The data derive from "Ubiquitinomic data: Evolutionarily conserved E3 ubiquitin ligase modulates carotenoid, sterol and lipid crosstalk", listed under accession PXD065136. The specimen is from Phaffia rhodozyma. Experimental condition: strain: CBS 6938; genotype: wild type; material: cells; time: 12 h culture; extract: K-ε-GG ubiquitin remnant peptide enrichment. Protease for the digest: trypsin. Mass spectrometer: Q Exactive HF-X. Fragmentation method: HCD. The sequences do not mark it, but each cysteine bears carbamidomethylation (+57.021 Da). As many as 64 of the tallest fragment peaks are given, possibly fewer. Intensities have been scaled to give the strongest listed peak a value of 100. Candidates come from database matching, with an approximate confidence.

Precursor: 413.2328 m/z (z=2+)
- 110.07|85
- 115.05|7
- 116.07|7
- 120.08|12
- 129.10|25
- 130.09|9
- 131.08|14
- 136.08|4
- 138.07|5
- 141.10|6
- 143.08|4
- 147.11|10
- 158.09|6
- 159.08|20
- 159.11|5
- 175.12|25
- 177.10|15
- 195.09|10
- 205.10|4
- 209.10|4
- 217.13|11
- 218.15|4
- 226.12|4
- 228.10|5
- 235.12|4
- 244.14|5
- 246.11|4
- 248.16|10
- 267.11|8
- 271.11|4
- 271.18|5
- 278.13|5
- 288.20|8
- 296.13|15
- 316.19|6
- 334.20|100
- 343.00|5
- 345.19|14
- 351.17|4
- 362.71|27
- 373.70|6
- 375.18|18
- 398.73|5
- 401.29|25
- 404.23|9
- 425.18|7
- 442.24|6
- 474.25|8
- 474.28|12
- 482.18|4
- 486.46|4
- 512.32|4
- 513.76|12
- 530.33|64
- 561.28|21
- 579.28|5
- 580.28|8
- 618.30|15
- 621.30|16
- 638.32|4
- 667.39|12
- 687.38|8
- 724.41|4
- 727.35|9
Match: TGHEIIR
Certainty: firm
Elemental formula: C35H60N12O11 | Monoisotopic mass: 824.4505 Da | Error: +0.7 ppm | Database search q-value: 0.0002 | Protein match: Pattern-formation protein/guanine nucleotide exchange factor (A0A0F7SIQ7) | Precursor neutral mass: 824.451 Da | Order taken from the database: none
Fragment assignments: 334.20 (y5++) | 110.07 (imm. H) | 530.33 (y4+) | 362.71 (y6++) | 175.12 (y1+) | 401.29 (y3+) | 159.08 (b2+) | 296.13 (b3+) | 131.08 (a2+) | 667.39 (y5+) | 195.09 (internal GH) | 404.23 (precursor-H2O++) | 288.20 (y2+) | 267.11 (internal HE) | 425.18 (b4+) | 158.09 (y1-NH3+) | 271.18 (y2-NH3+) | 278.13 (b3-H2O+) | 724.41 (y6+) | 512.32 (y4-H2O+)